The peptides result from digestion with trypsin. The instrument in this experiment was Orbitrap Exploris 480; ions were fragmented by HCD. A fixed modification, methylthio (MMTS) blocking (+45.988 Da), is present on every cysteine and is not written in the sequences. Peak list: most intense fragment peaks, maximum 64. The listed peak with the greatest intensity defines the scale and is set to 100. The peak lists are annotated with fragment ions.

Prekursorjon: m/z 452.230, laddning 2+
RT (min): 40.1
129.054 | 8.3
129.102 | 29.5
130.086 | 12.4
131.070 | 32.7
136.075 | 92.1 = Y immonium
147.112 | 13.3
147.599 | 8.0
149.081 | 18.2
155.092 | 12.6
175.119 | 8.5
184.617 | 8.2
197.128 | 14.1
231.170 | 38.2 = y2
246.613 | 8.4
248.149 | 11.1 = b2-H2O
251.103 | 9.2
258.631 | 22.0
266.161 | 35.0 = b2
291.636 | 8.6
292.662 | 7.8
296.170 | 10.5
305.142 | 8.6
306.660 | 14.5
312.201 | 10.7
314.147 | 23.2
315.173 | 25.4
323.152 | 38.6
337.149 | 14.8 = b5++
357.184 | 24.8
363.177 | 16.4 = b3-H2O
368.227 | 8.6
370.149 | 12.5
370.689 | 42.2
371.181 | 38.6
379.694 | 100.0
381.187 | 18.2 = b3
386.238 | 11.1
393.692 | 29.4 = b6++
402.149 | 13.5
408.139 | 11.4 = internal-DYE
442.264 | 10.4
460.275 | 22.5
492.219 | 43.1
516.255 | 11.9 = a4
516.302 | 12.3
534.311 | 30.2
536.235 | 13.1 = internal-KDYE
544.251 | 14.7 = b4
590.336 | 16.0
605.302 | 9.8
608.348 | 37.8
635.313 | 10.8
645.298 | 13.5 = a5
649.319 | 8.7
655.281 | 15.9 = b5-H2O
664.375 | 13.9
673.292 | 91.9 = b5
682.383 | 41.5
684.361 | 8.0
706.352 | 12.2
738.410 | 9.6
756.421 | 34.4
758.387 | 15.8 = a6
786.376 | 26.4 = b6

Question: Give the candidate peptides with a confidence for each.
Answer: HKDYELV - 95%

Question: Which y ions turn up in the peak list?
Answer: y2.

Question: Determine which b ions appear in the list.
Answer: b2, b3, b4, b5 and b6.